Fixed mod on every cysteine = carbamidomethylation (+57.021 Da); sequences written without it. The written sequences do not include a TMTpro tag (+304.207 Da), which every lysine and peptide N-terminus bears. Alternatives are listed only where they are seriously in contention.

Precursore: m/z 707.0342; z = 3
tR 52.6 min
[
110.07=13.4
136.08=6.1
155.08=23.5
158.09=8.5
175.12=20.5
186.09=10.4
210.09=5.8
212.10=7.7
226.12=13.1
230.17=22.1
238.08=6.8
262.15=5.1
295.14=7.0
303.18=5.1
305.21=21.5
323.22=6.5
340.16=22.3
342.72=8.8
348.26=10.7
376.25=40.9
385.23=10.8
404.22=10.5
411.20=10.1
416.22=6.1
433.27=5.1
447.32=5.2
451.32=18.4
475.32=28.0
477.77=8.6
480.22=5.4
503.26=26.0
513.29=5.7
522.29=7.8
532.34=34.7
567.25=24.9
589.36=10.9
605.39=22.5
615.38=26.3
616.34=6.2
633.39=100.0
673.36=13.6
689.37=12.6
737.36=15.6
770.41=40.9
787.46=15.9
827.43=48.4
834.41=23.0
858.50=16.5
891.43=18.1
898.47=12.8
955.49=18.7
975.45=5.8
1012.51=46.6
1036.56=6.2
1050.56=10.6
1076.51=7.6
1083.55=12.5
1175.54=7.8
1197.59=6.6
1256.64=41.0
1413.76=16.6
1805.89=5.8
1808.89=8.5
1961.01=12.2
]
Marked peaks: y1 = 175.12; y2 = 262.15; y4 = 480.22; y5 = 567.25; y7 = 737.36; y8 = 834.41; y9 = 891.43; y12 = 1076.51; b1 = 376.25; b2 = 475.32; b3 = 532.34; b4 = 633.39; b6 = 787.46; b7 = 858.50; y1-NH3 = 158.09; y4-CH4SO = 416.22; y5-CH4SO = 503.26; y6-CH4SO = 616.34; y7-CH4SO = 673.36; y8-CH4SO = 770.41; y9-CH4SO = 827.43; y10-CH4SO = 898.47; y11-CH4SO = 955.49; y12-CH4SO = 1012.51; y13-CH4SO = 1083.55; y14-CH4SO = 1197.59; b4-H2O = 615.38; a1 = 348.26; a2 = 447.32; a4 = 605.39; internal AGG = 186.09; internal GPG = 212.10; internal PGA = 226.12; internal PGAN = 340.16; internal PGANA = 411.20; cleaved tag = 305.21
Assignment: AVGTPGANAGGAGPGISAM[Oxidation]SR (99%)
Modified residues: oxidation on M19
Molecular formula: C81[13C]7H148N26[15N]2O30S
Monoisotopic mass: 2118.0812 Da
Bonds covered: 14 of 20
Protein match: Protein PRRC2A (Prrc2a, Q7TSC1)
Position in protein: 1346-1366
Taxon: Mus musculus
Measured neutral mass: 2118.081 Da

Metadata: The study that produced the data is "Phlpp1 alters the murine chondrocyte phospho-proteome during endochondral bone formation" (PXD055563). The sample under study is from Mus musculus. For digestion, trypsin was used. Instrument | Orbitrap Fusion Lumos.